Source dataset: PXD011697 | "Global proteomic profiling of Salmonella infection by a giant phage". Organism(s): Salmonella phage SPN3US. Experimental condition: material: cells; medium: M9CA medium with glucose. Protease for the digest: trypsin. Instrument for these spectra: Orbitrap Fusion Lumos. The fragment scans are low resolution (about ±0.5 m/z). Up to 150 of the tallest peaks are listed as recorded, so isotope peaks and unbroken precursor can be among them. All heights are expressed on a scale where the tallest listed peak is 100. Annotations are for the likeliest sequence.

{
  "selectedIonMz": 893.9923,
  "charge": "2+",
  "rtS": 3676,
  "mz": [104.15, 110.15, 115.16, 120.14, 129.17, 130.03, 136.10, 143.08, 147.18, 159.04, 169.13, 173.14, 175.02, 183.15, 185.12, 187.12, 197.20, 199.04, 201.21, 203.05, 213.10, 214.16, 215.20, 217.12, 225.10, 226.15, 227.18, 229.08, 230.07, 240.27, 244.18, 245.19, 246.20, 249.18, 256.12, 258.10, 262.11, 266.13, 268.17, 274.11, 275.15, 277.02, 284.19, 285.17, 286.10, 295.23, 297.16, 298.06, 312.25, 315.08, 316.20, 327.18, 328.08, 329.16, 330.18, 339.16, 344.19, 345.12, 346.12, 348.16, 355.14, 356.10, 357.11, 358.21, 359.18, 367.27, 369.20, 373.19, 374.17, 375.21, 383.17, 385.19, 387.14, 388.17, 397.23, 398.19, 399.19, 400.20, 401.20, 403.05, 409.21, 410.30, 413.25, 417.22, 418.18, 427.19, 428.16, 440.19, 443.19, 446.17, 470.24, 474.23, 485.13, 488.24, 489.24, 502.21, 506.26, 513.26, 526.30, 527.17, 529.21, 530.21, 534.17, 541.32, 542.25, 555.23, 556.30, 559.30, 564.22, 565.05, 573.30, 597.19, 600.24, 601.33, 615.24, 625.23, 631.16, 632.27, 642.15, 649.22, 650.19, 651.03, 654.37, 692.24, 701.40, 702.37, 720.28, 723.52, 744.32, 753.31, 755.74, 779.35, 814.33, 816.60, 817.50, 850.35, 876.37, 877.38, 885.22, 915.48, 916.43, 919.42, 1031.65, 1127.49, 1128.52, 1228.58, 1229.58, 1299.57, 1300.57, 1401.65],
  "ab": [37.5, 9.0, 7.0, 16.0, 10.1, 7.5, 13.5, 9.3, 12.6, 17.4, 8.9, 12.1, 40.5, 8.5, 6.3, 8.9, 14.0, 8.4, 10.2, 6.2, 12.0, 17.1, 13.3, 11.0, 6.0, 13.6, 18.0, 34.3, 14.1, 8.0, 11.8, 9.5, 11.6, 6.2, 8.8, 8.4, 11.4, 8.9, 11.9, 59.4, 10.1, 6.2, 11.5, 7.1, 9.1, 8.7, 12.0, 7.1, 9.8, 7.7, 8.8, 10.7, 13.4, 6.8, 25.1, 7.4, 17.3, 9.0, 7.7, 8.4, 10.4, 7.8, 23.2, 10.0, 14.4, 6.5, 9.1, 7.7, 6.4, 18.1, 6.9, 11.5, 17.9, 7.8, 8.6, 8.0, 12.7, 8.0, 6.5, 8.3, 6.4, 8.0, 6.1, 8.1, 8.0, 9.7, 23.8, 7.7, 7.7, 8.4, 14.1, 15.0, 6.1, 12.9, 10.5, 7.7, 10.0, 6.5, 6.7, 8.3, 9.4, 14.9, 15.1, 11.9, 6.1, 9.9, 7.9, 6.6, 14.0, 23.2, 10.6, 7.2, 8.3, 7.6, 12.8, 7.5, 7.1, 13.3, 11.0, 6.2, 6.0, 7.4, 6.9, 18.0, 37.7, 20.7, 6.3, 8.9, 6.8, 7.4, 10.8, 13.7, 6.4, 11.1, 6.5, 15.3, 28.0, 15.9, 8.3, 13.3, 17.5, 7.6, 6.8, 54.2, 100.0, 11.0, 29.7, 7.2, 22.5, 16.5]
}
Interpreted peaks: 175.02: y1 +R, 262.11: y2 +S, 375.21: y3 +L, 474.23: y4 +V, 573.30: y5 +V, 701.40: y6 +K, 915.48: y8 +VD, 1127.49: y10 +PD, 564.22: y10^2+, 1228.58: y11 +T, 143.08: b2 +AA, 274.11: b3 +M, 387.14: b4 +L, 488.24: b5 +T, 559.30: b6 +A, 256.12: b3-18, 369.20: b4-18, 470.24: b5-18, 541.32: b6-18, 115.16: a2, 359.18: a4, 632.27: a7, 885.22: precursor-18^2+, 104.15: Imm-M, 702.37: y6 isotope
Proposed sequence: AAMLTATPDVDKVVLSR
Est. probability: 0.99
Lower-ranked matches: n/a
PTMs: none | Formula: C77H135N21O25S | Cleavages seen: 13 of 16 | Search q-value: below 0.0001 | Neutral mass: 1785.970 Da | Order not shown by the fragments: P8-D9, V10-D11